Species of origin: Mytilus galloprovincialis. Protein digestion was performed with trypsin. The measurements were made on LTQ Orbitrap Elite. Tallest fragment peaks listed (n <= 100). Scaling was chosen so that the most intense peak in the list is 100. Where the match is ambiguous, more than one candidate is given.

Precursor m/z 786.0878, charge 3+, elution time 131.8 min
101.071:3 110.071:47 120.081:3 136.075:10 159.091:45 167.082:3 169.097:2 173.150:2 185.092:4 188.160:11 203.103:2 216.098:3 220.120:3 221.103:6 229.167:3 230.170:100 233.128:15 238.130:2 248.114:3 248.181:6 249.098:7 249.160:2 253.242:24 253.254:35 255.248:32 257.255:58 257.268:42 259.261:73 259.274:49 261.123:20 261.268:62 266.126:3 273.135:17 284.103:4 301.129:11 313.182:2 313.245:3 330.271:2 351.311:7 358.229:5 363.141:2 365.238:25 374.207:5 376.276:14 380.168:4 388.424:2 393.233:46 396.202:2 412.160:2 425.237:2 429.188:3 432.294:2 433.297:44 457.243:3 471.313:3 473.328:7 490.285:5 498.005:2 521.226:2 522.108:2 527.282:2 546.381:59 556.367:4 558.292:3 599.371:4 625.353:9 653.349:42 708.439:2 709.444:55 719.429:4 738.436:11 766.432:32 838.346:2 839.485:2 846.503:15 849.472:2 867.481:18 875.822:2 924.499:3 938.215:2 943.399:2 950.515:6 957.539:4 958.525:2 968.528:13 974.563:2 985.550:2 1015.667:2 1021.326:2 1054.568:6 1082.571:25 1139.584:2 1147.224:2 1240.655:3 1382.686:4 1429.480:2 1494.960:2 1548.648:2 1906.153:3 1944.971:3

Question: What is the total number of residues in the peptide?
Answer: The peptide is 15 residues long.

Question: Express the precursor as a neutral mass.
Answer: The neutral mass is 2355.242 Da, from (m/z − 1.00728) × 3.

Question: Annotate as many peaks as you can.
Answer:
mz,ion
101.07,imm. Q
110.07,imm. H
136.08,imm. Y
159.09,imm. W
185.09,internal TT-H2O
203.10,internal TT
216.10,internal TN
230.17,whole tag
233.13,internal PY-CO
238.13,internal QH-CO
261.12,internal PY
266.13,internal QH
273.14,internal NW-CO
301.13,internal NW
365.24,a1+
374.21,internal PYL
376.28,y1+
380.17,internal NQH
393.23,b1+
429.19,internal WNQ
433.30,y2+
490.29,b2+
546.38,y3+
625.35,a3+
653.35,b3+
709.44,y4+
738.44,a4+
766.43,b4+
839.49,a5+
846.50,y5+
849.47,b5-H2O+
867.48,b5+
950.52,b6-H2O+
957.54,y6-NH3+
968.53,b6+
974.56,y6+
1082.57,b7+
1382.69,b9+

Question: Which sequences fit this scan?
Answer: (tmt)-YPYLTTNWNQHYLGK(tmt)
Est. probability: 0.99
Could also be: none

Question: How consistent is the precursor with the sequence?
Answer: The error is -0.1 ppm, given a calculated m/z of 786.0879.

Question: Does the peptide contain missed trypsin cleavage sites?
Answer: No missed sites.